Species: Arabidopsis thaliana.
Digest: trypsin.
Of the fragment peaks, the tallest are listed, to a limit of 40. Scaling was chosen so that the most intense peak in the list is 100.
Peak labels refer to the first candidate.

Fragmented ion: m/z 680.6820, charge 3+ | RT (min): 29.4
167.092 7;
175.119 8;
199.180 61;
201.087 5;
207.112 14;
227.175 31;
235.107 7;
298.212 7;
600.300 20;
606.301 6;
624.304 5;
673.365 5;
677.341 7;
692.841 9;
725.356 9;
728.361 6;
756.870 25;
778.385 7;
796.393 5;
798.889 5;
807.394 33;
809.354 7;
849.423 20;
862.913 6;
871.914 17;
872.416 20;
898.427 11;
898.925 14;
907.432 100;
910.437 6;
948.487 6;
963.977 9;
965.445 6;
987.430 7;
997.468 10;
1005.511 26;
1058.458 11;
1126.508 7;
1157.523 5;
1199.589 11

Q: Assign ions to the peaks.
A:
y1 175.119
y5 606.301
y6 677.341
y7 778.385
y8 849.423
y9 948.487
y10 1005.511
y11 1199.589
y11²⁺ 600.300
y13²⁺ 692.841
y14²⁺ 728.361
y15²⁺ 756.870
y16²⁺ 807.394
y17²⁺ 871.914
y18²⁺ 907.432
y19²⁺ 963.977
b2 227.175
b3 298.212
y17-H2O²⁺ 862.913
y18-H2O²⁺ 898.427
y18-NH3²⁺ 898.925
a2 199.180
internal-AE 201.087
y17²⁺ 13C 872.416

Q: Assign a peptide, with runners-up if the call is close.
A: IIAETGAGQH[+57.0215]GVATATVC[+57.0215]AR
Posterior probability: 0.90

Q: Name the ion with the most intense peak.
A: Peak m/z 907.432 -> y18²⁺: the last 18 residues (AETGAGQHGVATATVCAR), charge 2+.

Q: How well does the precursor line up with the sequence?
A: A theoretical m/z of 680.6812 puts the error at +1.2 ppm.